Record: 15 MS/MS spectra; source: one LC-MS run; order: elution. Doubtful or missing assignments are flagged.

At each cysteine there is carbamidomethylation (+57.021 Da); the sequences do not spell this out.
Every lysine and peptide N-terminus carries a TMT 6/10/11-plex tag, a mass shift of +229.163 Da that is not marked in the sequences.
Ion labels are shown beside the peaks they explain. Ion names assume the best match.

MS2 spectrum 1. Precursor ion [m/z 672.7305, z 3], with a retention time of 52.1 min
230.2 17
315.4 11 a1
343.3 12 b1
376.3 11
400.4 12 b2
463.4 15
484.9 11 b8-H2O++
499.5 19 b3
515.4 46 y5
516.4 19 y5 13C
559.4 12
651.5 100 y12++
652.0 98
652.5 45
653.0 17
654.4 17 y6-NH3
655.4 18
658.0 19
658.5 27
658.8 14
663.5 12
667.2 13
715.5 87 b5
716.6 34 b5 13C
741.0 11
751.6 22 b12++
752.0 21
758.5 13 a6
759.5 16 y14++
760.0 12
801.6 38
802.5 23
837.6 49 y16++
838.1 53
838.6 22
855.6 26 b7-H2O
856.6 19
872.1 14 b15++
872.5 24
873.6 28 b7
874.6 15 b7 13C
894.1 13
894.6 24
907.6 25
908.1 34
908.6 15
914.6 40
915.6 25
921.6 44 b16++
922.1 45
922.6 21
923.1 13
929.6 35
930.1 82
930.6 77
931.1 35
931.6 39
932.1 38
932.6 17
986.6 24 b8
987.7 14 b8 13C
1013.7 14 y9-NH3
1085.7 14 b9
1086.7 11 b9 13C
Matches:
1. LGVTN[Deamidated]ASLVLFRPGSVR | almost certain, 98%
Cleavages seen: 10 of 16

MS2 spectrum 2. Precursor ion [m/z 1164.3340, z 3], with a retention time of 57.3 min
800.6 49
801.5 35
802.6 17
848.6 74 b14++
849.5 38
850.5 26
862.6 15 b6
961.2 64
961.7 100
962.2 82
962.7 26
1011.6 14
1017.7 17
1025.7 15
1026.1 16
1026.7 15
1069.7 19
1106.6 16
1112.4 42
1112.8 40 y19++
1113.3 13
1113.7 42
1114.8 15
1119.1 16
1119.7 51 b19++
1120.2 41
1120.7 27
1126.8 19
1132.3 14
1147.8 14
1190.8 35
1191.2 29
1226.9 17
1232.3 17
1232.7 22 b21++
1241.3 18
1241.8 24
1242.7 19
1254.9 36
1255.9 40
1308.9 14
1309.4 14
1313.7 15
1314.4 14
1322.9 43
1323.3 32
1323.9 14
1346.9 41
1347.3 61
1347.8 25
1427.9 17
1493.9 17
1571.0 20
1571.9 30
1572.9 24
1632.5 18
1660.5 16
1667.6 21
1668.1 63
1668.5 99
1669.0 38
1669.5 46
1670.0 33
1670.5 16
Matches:
1. LHLPTAPPPLNEGESLVSRILQLGPPGTK with an M+1 precursor | less likely, 30%
2. VVGAFLLLALALFLGCLQLGWRFSVGLGNR with an M+1 precursor | less likely, 10%
3. LHLPTAPPPLN[Deamidated]EGESLVSRILQLGPPGTK | less likely, 5%

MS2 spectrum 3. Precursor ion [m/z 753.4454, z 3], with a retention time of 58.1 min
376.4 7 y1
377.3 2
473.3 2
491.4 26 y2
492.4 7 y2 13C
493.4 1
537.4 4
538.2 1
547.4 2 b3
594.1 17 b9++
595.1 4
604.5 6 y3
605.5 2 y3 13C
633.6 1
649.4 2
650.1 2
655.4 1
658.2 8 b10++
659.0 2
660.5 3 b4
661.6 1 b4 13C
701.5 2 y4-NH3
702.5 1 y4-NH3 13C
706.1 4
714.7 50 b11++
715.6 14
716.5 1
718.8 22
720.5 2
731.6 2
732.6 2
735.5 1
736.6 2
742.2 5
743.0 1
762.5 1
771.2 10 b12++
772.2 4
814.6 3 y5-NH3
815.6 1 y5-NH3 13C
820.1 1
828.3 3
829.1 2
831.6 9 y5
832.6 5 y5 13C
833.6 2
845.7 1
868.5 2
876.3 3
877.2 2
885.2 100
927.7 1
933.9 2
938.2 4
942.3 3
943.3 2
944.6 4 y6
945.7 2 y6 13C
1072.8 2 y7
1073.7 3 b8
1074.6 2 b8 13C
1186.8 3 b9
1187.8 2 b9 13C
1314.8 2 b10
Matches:
1. FAVLANNNLQILNIN[Deamidated]K | almost certain, 98%
Cleavages seen: 10 of 15

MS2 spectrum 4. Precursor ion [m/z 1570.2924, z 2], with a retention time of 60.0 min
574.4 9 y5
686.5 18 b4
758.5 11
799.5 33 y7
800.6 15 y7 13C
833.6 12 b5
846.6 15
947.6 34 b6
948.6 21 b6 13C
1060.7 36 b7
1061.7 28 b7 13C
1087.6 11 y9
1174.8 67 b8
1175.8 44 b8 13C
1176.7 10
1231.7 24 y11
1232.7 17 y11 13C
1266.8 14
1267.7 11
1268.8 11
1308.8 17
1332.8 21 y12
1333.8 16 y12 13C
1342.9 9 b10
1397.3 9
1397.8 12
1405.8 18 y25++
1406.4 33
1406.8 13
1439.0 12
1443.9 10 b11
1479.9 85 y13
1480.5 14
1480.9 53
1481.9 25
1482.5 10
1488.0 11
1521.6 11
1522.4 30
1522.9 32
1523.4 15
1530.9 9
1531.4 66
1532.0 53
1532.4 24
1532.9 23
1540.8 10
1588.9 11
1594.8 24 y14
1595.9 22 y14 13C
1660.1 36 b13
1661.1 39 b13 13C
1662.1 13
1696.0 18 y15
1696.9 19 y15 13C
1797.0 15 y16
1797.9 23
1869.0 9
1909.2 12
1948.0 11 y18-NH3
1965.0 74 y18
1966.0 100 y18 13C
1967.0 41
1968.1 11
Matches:
1. VPFIFNINPATTN[Deamidated]FTGSCQPQSAQLR with an M+1 precursor | about even, 50%
2. VPFIFNINPATTNFTGSCQ[Deamidated]PQSAQLR with an M+1 precursor | less likely, 10%
3. VPFIFNINPATTN[Deamidated]FTGSCQPQ[Deamidated]SAQLR | less likely, 10%
4. VPFIFNIN[Deamidated]PATTN[Deamidated]FTGSCQPQSAQLR | less likely, 5%

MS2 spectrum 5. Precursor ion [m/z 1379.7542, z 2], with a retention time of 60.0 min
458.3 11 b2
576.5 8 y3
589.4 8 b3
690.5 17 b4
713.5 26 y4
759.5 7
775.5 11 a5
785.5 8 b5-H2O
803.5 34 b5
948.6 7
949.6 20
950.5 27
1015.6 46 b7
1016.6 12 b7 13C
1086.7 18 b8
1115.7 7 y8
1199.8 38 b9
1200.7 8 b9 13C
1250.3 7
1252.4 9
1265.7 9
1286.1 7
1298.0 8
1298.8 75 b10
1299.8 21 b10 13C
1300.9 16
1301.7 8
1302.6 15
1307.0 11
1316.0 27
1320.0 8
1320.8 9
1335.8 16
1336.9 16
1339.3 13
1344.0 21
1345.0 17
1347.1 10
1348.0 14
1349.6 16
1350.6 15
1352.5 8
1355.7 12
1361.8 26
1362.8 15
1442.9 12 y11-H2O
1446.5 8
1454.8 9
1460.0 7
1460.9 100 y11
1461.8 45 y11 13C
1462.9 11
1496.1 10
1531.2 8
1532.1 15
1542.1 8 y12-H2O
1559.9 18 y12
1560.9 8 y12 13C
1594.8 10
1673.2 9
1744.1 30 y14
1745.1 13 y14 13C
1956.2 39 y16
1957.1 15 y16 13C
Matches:
1. LN[Deamidated]MTLPDALVPTFSISN[Deamidated]HSLK | highly likely, 95%
Cleavages seen: 11 of 20

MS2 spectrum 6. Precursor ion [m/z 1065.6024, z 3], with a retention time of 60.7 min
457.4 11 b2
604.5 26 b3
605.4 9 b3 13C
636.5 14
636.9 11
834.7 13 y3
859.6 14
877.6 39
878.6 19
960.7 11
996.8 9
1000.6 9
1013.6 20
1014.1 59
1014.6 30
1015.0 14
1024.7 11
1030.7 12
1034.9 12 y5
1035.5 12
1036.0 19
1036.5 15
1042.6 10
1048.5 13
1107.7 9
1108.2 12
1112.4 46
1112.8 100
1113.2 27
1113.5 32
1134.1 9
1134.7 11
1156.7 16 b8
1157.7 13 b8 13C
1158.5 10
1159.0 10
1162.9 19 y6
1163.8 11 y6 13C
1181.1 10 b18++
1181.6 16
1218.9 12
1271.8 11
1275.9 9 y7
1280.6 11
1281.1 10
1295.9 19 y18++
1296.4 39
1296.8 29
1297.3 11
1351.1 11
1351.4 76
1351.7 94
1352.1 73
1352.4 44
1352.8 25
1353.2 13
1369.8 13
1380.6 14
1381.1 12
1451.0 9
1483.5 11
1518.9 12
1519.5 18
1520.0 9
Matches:
1. NLFPENLVQACFQQIQTVTKK with an M+1 precursor | about even, 40%
2. NLFPEN[Deamidated]LVQACFQQIQTVTKK | less likely, 10%

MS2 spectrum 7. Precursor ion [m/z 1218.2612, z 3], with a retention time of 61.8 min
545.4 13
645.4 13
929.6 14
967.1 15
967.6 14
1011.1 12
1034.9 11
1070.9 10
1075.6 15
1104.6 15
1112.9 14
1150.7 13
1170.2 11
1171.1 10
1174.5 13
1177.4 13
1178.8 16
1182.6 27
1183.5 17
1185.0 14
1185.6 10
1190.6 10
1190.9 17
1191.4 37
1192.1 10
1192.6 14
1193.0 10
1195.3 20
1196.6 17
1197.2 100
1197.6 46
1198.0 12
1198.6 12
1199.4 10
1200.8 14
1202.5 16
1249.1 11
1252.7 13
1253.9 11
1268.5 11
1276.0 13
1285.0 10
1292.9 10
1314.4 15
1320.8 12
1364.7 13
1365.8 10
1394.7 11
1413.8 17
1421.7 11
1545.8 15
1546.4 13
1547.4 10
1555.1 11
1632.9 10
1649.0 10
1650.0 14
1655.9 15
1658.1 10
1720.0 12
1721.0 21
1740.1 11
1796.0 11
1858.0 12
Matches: unidentified

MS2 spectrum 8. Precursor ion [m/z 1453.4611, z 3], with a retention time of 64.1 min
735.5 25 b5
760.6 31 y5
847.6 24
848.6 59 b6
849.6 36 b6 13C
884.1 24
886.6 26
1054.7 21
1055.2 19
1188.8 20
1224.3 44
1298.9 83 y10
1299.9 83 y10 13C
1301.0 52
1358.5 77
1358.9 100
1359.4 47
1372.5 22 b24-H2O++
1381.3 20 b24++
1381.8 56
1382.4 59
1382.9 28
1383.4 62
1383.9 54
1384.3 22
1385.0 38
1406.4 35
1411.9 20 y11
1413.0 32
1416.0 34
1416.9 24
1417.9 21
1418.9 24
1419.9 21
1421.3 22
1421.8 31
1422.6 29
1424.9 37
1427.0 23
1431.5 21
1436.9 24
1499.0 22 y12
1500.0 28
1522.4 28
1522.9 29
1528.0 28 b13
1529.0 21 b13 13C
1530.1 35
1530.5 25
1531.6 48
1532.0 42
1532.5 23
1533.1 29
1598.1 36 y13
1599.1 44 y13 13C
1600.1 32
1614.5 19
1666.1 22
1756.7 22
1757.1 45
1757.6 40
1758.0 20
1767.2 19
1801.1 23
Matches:
1. N[Deamidated]SFGVIPSTPLAIHTPLMPNQSIDVSLPLNTLGPVMK | less likely, 35%
2. NSFGVIPSTPLAIHTPLMPN[Deamidated]QSIDVSLPLNTLGPVMK | less likely, 10%
Localization is not certain.

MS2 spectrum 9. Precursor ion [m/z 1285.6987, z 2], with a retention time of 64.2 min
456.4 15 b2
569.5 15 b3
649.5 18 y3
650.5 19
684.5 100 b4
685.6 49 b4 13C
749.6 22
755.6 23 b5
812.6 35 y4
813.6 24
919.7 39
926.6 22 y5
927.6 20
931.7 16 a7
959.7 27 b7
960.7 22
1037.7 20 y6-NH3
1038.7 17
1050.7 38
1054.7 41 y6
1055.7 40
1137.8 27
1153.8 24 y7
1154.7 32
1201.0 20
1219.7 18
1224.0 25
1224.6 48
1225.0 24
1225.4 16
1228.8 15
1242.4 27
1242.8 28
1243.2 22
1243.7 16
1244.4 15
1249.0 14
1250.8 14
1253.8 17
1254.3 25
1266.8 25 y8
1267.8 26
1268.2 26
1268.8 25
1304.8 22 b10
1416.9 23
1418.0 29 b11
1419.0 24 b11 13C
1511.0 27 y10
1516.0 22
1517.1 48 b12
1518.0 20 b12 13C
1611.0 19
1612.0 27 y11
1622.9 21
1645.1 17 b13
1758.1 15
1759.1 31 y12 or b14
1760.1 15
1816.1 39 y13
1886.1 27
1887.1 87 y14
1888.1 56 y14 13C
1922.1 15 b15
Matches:
1. ILLDAGFTN[Deamidated]ELVQNYWSK | about even, 45%
2. ILLDAGFTNELVQ[Deamidated]NYWSK | less likely, 15%
Localization is not certain.

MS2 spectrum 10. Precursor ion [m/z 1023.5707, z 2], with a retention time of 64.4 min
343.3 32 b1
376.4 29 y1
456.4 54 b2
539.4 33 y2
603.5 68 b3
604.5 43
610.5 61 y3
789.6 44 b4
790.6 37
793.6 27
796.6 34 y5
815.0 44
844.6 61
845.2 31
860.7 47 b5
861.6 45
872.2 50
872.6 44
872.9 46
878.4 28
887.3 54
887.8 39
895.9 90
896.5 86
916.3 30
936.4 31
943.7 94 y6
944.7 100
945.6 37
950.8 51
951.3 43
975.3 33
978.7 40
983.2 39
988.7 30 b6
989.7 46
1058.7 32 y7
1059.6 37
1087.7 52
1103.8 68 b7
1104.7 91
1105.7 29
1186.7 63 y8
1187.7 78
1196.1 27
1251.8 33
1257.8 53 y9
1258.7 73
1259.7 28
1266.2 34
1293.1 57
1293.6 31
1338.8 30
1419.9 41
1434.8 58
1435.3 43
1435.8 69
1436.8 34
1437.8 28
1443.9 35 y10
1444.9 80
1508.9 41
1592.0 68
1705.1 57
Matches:
1. ILFWAQN[Deamidated]FSVAYK | almost certain, 98%
Cleavages seen: 11 of 12

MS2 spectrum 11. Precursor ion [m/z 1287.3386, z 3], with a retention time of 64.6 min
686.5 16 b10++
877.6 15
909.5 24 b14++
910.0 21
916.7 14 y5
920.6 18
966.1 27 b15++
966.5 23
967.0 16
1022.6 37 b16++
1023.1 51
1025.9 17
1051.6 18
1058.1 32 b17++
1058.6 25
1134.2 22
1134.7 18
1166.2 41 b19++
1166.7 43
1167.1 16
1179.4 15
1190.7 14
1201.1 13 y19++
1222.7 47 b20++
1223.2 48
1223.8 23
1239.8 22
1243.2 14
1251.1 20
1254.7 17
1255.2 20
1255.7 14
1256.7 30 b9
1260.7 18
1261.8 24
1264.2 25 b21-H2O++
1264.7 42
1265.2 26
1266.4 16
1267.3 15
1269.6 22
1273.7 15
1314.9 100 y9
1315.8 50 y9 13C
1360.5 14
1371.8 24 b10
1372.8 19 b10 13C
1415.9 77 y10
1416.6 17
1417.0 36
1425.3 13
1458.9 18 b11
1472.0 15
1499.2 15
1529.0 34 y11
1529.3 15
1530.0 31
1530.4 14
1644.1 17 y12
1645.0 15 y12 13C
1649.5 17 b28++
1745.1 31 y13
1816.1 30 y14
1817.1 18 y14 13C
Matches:
1. ICTLVHTAMDSPM[Oxidation]DLIATN[Deamidated]ITPTEALLQWK with an M+1 precursor | highly likely, 85%
Cleavages seen: 13 of 29

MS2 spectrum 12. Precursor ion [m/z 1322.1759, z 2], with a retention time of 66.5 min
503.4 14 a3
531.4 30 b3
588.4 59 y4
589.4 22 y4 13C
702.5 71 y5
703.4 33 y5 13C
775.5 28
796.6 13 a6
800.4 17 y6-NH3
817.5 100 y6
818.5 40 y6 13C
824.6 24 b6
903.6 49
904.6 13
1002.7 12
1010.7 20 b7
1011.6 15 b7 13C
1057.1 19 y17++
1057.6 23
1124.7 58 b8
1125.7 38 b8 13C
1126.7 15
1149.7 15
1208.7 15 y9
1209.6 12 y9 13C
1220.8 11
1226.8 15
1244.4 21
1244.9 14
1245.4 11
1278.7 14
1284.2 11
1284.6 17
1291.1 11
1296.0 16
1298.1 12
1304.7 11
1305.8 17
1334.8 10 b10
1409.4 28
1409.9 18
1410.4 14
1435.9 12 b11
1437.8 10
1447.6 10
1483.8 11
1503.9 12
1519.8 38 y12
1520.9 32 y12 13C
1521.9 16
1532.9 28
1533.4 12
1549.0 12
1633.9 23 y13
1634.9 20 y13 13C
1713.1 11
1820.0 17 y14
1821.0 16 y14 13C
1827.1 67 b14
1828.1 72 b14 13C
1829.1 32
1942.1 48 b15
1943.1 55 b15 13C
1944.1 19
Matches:
1. GPFPPVWNPITYLDN[Deamidated]NNLWR | about even, 60%
2. GPFPPVWNPITYLDNN[Deamidated]NLWR | less likely, 15%
3. GPFPPVWNPITYLDNNN[Deamidated]LWR | less likely, 10%
Localization is not certain.

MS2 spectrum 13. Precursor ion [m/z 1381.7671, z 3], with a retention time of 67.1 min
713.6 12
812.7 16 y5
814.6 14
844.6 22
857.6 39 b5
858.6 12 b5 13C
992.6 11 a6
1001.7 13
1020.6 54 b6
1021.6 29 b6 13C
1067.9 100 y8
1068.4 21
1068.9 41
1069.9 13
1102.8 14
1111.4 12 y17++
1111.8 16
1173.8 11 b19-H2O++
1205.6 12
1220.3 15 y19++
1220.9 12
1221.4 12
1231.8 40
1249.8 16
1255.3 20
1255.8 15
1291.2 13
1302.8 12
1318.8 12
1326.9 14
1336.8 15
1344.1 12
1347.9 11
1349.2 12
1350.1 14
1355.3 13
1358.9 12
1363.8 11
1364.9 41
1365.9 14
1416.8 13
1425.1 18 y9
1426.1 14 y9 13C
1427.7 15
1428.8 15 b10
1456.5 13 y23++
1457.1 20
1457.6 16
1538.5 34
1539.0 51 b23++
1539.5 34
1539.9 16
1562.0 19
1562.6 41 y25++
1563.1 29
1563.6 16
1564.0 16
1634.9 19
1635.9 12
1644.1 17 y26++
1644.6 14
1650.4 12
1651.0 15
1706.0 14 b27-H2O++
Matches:
1. TN[Deamidated]FTYYPN[Deamidated]PVFEAFSPSGILELKPGTPIILK | about even, 50%
2. TN[Deamidated]FTYYPNPVFEAFSPSGILELKPGTPIILK with an M+1 precursor | less likely, 25%
Either deamidation, or the instrument picked a heavier isotope.

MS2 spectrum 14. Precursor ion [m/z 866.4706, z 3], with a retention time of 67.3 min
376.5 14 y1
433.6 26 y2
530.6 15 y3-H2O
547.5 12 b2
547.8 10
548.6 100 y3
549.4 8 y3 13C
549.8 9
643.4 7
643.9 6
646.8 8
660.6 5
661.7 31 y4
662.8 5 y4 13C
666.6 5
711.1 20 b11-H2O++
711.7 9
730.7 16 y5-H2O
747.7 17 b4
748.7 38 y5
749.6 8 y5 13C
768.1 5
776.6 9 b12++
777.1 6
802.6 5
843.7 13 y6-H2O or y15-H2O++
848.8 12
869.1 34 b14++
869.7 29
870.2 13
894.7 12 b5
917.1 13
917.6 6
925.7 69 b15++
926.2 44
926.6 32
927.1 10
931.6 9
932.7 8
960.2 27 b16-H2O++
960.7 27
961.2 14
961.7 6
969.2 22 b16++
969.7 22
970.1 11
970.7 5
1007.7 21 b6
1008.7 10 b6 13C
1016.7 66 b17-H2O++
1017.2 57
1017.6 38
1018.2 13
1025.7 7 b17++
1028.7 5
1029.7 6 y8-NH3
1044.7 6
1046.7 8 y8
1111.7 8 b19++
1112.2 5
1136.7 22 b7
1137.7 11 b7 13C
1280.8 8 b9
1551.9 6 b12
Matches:
1. MWVTFLEGSSALNALSLN[Deamidated]GK | highly likely, 95%
Cleavages seen: 13 of 19

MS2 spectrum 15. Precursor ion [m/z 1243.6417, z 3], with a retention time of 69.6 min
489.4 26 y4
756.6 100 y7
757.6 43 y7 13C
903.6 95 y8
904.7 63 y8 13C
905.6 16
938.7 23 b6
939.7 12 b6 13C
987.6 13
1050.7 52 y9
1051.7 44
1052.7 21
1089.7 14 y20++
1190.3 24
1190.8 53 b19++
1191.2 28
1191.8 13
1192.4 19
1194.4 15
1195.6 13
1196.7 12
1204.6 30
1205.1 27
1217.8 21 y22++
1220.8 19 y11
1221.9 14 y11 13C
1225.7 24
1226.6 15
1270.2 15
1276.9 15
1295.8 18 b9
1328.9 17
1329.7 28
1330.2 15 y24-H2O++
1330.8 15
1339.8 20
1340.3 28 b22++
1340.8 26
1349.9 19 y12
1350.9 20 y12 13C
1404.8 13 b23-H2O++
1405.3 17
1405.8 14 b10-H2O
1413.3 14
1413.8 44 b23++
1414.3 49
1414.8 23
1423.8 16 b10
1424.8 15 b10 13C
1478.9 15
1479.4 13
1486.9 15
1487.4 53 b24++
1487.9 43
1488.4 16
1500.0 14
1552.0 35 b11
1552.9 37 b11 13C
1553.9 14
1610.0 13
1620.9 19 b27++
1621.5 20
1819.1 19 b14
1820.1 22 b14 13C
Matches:
1. TLTFFVNNEQQGPIAFEN[Deamidated]VEGLFFPAVSLNR | less likely, 30%
2. TLTFFVNNEQQ[Deamidated]GPIAFENVEGLFFPAVSLNR | less likely, 25%
3. TLTFFVNNEQ[Deamidated]QGPIAFENVEGLFFPAVSLNR | less likely, 20%
4. TLTFFVNN[Deamidated]EQQGPIAFENVEGLFFPAVSLNR | less likely, 5%
Localization is not certain.

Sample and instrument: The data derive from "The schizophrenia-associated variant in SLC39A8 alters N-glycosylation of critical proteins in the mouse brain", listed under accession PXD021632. The biological material was derived from Mus musculus. The study asks whether the schizophrenia-associated A391T variant of the manganese transporter SLC39A8 changes protein N-glycosylation in the brain, using homozygous knock-in mice compared with wild type. Cortex N-glycopeptides from several mice were enriched, TMT-labelled, pooled and fractionated by high-pH reversed phase. These runs are fractions of one multiplexed pool. Conditions of this sample: material: cerebral cortex; time: adult; extract: N-glycopeptides (HILIC and multi-lectin enrichment, PNGase F deglycosylated); fraction: 15. The proteins were cleaved with trypsin. Acquired on Orbitrap Fusion Lumos with CID. Fragment tolerance: 0.5 m/z.